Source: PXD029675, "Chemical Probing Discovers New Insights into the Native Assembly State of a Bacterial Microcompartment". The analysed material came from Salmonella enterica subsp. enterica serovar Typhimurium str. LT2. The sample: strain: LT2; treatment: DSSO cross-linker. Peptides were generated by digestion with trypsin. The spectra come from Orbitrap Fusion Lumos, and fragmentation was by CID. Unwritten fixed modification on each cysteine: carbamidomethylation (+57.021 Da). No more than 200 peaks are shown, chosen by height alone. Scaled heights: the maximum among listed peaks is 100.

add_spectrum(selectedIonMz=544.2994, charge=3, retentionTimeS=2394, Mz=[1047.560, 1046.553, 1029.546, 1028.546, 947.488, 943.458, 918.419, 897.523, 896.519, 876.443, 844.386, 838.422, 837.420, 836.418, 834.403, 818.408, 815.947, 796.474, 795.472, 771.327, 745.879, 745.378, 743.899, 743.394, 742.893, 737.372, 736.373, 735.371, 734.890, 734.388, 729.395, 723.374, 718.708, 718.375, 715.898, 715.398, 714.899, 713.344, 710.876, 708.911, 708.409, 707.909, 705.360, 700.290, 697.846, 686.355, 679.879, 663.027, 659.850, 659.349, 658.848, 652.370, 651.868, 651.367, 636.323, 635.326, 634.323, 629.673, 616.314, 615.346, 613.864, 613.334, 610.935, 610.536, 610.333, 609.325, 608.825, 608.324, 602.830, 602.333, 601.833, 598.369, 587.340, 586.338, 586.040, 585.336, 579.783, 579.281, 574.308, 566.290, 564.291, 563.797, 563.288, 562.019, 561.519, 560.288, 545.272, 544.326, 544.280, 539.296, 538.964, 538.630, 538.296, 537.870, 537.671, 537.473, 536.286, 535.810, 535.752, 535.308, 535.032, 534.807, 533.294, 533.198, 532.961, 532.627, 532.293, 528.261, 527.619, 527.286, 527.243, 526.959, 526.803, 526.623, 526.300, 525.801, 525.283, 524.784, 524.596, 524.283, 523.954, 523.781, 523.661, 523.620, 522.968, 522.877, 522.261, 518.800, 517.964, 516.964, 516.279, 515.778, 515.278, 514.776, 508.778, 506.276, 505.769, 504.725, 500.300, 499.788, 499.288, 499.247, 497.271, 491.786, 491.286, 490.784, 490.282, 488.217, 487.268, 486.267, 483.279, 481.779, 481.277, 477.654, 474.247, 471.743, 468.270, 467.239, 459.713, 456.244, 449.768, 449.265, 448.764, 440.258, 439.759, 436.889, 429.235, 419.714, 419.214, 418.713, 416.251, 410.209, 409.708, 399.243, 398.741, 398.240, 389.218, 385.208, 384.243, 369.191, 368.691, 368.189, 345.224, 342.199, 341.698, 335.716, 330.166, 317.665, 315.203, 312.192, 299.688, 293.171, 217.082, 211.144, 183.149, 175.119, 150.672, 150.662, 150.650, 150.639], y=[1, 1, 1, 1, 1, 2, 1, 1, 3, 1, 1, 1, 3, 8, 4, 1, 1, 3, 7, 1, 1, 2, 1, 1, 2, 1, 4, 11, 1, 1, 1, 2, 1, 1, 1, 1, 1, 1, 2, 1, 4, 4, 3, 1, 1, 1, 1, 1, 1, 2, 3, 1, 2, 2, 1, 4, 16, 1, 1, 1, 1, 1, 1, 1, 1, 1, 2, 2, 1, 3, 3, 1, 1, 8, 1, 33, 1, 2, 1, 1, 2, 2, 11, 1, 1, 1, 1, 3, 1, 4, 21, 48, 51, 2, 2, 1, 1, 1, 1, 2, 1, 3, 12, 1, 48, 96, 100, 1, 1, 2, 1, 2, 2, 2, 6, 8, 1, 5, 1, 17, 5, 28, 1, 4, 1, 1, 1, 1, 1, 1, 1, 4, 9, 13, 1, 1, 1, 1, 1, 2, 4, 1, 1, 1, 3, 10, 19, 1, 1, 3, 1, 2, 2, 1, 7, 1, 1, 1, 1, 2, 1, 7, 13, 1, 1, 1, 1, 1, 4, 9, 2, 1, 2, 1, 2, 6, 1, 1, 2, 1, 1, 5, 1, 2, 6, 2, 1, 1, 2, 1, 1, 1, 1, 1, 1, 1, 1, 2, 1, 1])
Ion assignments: precursor-H2O 3+ = 538.296, precursor-H2O 3+ isotope = 538.630, b5 = 585.336, y10 2+ = 523.781, precursor-H2O 3+ 2nd isotope = 538.964, b9-H2O 2+ = 490.282, y10 2+ isotope = 524.283, y6 = 634.323, y10-H2O 2+ = 514.776, b8 2+ = 448.764, y7 = 735.371, y5 = 563.288, b9-H2O 2+ isotope = 490.784, y8 2+ = 418.713, y10-H2O 2+ isotope = 515.278, y8 = 836.418, b5 isotope = 586.338, b10-H2O 2+ = 525.801, b7 = 795.472, b8 2+ isotope = 449.265, b6 2+ = 341.698, b10-H2O 2+ isotope = 526.300, b7 2+ = 398.240, y7 2+ = 368.189, y10 2+ 2nd isotope = 524.784, y6 isotope = 635.326, y10-H2O 2+ 2nd isotope = 515.778, y7 isotope = 736.373, b9 2+ = 499.288, precursor-H2O 3+ 3rd isotope = 539.296, y8 2+ isotope = 419.214, y8 isotope = 837.420, b10 2+ = 534.807, b7 isotope = 796.474, b8 = 896.519, b9-H2O 2+ 2nd isotope = 491.286, b4 = 486.267, b12 2+ = 658.848, y5 isotope = 564.291, b9 2+ isotope = 499.788, b6 2+ isotope = 342.199, b11 2+ = 608.324, b10 2+ isotope = 535.308, b11 2+ isotope = 608.825, b12 2+ isotope = 659.349, b14 2+ = 742.893, y4 = 416.251, b7 2+ isotope = 398.741, b10-H2O 2+ 2nd isotope = 526.803, y3 = 315.203, y8-H2O 2+ = 409.708, b8 isotope = 897.523, b5 2nd isotope = 587.340, b14 2+ isotope = 743.394, internal PLT = 312.192, y8 2nd isotope = 838.422, y6 2nd isotope = 636.323, b8-H2O 2+ = 439.759, y10 2+ 3rd isotope = 525.283, internal SEIV = 429.235, y6-H2O = 616.314, y7 2+ isotope = 368.691, b8 2+ 2nd isotope = 449.768, y8-H2O = 818.408, y8 2+ 2nd isotope = 419.714, y10 = 1046.553, y10-H2O 2+ 3rd isotope = 516.279, b9-H2O 2+ 3rd isotope = 491.786, y10 isotope = 1047.560, y7 2+ 2nd isotope = 369.191, b4 isotope = 487.268, b7 2+ 2nd isotope = 399.243, y8-H2O 2+ isotope = 410.209, internal SE = 217.082, b10 2+ 2nd isotope = 535.810, precursor 2+ = 815.947, y10-H2O isotope = 1029.546, y10-H2O = 1028.546, y6 2+ = 317.665, internal SEI = 330.166, b14 2+ 2nd isotope = 743.899, b5 2+ = 293.171, y7 2nd isotope = 737.372, b11 2+ 2nd isotope = 609.325, internal PL = 211.144, b12 2+ 2nd isotope = 659.850, internal PL-CO = 183.149, b8-H2O 2+ isotope = 440.258, precursor-CH4SO 3+ = 522.968
Peptide: RSEIVPLTTAM[Oxidation]TPAK (very strong)
Mods: oxidation on M11
Formula: C70H123N19O23S
Precursor neutral mass: 1629.876 Da